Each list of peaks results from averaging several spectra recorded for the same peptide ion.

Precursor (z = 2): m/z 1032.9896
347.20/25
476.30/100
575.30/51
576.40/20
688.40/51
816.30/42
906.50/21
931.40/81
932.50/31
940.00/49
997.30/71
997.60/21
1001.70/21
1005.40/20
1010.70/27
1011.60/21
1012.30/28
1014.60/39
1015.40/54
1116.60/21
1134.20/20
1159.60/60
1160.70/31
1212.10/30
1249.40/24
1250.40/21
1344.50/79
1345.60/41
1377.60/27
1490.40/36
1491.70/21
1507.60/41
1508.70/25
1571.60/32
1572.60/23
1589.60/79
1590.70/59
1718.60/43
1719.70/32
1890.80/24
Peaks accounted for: y3 = 347.20, y4 = 476.30, y5 = 575.30, y6 = 688.40, y7 = 816.30, y8 = 931.40, y10 = 1159.60, y12 = 1344.50, y13 = 1507.60, y16++ = 940.00, b8 = 906.50, b10 = 1134.20, b11 = 1249.40, b12 = 1377.60, b13 = 1490.40, b14 = 1589.60, b15 = 1718.60, b17 = 1890.80, b10-H2O = 1116.60, b14-H2O = 1571.60, y5 13C = 576.40, y8 13C = 932.50, y10 13C = 1160.70, b11 13C = 1250.40, y12 13C = 1345.60, y13 13C = 1508.70, b14-H2O 13C = 1572.60, b14 13C = 1590.70, b15 13C = 1719.70
Candidate: SVLEEYGQDLDQLVEGDR
P(correct): 99%
Formula: C87H137N23O35
Calculated mass: 2063.9647 Da
Share of listed intensity explained: 77%
Cleavages seen: 11 of 17

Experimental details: The material is from Rattus norvegicus. The fragmentation method was CID. Low-resolution MS/MS; allow 0.5 m/z on fragment masses.